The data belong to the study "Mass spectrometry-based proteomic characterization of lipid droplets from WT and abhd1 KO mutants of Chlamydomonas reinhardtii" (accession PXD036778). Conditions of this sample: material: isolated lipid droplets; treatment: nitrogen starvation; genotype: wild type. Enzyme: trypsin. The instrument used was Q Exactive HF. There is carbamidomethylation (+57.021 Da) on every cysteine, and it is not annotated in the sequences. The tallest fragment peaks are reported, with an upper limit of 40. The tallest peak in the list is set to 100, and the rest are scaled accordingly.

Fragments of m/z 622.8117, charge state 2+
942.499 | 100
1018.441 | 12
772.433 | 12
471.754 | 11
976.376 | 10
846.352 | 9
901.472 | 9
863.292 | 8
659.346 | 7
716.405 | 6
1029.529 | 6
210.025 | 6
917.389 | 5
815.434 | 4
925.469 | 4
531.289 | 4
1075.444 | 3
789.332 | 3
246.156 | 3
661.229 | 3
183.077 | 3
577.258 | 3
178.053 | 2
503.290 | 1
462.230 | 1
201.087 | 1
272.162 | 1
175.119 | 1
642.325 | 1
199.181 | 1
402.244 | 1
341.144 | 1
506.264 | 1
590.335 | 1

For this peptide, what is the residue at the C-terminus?
Residue: arginine (R).

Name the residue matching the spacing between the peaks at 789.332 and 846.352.
Subtraction gives 57.020, which matches the residue mass of glycine (G) (57.021).

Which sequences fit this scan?
LITAGPDDTDAR
Match confidence: 99%
Not ruled out: none found

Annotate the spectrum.
175.119 = y1; 246.156 = y2; 462.230 = y4; 577.258 = y5; 789.332 = y7; 846.352 = y8; 917.389 = y9; 1018.441 = y10; 199.181 = a2

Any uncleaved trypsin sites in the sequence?
No, none.